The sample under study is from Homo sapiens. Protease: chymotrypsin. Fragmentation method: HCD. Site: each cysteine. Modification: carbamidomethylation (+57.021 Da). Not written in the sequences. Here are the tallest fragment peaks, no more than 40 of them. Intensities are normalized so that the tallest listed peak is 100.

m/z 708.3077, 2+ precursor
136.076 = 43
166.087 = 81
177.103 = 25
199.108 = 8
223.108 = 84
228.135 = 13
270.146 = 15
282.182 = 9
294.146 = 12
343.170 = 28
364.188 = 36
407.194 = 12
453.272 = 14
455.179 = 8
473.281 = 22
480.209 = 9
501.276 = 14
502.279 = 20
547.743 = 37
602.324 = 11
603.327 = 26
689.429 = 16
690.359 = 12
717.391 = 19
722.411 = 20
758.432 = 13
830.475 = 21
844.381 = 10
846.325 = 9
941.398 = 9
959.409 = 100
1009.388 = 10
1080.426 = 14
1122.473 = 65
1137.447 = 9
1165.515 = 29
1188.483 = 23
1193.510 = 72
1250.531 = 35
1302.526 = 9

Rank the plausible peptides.
INTERDDDYAGF
Confidence: secure
Could also be: n/a

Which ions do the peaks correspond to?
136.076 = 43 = Y immonium
166.087 = 81 = y1
177.103 = 25 = n/a
199.108 = 8 = n/a
223.108 = 84 = y2
228.135 = 13 = b2
270.146 = 15 = n/a
282.182 = 9 = n/a
294.146 = 12 = y3
343.170 = 28 = n/a
364.188 = 36 = n/a
407.194 = 12 = n/a
453.272 = 14 = n/a
455.179 = 8 = n/a
473.281 = 22 = n/a
480.209 = 9 = b8^2
501.276 = 14 = n/a
502.279 = 20 = n/a
547.743 = 37 = n/a
602.324 = 11 = n/a
603.327 = 26 = n/a
689.429 = 16 = n/a
690.359 = 12 = n/a
717.391 = 19 = n/a
722.411 = 20 = n/a
758.432 = 13 = n/a
830.475 = 21 = n/a
844.381 = 10 = b7
846.325 = 9 = n/a
941.398 = 9 = b8-H2O
959.409 = 100 = b8
1009.388 = 10 = n/a
1080.426 = 14 = n/a
1122.473 = 65 = b9
1137.447 = 9 = n/a
1165.515 = 29 = a10
1188.483 = 23 = y10
1193.510 = 72 = b10
1250.531 = 35 = b11
1302.526 = 9 = y11